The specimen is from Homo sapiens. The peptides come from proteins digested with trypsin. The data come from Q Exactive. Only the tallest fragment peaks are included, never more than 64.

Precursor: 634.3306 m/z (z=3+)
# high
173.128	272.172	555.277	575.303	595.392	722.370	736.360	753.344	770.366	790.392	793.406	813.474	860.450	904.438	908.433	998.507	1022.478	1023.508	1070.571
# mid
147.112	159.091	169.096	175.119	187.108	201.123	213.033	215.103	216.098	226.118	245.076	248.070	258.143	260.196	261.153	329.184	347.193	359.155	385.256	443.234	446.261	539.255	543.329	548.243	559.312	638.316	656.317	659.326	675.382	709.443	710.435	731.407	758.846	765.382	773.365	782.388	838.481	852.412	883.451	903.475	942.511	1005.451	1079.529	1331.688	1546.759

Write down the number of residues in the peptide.
The peptide has 16 residues.

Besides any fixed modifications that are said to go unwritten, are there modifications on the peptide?
Yes. To report: carbamidomethylation on C6 and carbamidomethylation on C9.

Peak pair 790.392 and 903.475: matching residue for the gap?
Between the peaks lies a gap of 113.083, matching leucine or isoleucine (L/I), for which the residue mass is 113.084.

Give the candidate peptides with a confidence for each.
KFAPVC[Carbamidomethyl]SIC[Carbamidomethyl]ENPIIPR, probability 99%

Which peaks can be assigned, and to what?
175.119 y1 +R; 272.172 y2 +P; 385.256 y3 +I; 595.392 y5 +PI; 838.481 y7 +EN; 998.507 y8 +C[Carbamidomethyl]; 543.329 b5; 790.392 b7 +C[Carbamidomethyl]S; 903.475 b8 +I; 773.365 b7-NH3; 443.234 b8-H2O^2